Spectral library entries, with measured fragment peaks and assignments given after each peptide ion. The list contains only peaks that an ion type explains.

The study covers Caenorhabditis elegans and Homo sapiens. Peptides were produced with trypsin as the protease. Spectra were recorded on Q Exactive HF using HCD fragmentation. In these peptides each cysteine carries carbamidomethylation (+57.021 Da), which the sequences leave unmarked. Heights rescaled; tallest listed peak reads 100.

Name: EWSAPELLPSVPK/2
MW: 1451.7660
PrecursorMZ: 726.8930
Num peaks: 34
102.055 8 a1
129.102 11 y1-H2O
130.087 6 y1-NH3
147.113 15 y1
159.092 11 imm(W)
167.081 4 int PS-H2O
169.097 4 int AP
185.092 5 int PS
199.108 11 int PE-CO
226.155 13 y2-H2O
227.103 41 int PE
244.166 100 y2
266.150 16 int PSV-H2O
284.161 8 int PSV
288.134 57 a2
298.118 53 b2-H2O
316.129 20 b2
340.187 64 int PEL
343.234 7 y3
385.150 42 b3-H2O
403.161 14 b3
453.271 40 int PELL
456.189 12 b4-H2O
490.295 25 y9++
509.309 4 y5-H2O
527.319 96 y5
550.323 5 int PELLP
637.357 8 int PELLPS
640.404 19 y6
753.492 12 y7
882.525 6 y8
979.584 72 y9
1050.615 8 y10
1137.651 17 y11
Assignment confidence: 99%

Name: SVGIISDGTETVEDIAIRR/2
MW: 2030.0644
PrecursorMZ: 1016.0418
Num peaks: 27
159.113 8 a2
169.098 6 b2-H2O
175.119 24 y1
187.108 8 b2
226.119 17 b3-H2O
244.129 25 b3
329.218 19 a4
357.213 19 b4
454.313 3 int IAIR
611.402 4 y5-NH3
628.427 30 y5
671.361 7 y12-H2O++
680.366 100 y12++
743.451 5 y6
781.395 4 y14++
837.937 4 y15++
855.467 4 y7-NH3
922.993 7 y17++
1007.034 14 p-H2O++
1055.595 3 y9-NH3
1072.604 4 y9
1342.696 4 y12-NH3
1359.728 6 y12
1457.714 4 y13-NH3
1544.765 10 y14-NH3
1561.781 4 y14
1657.844 4 y15-NH3
Assignment confidence: 99%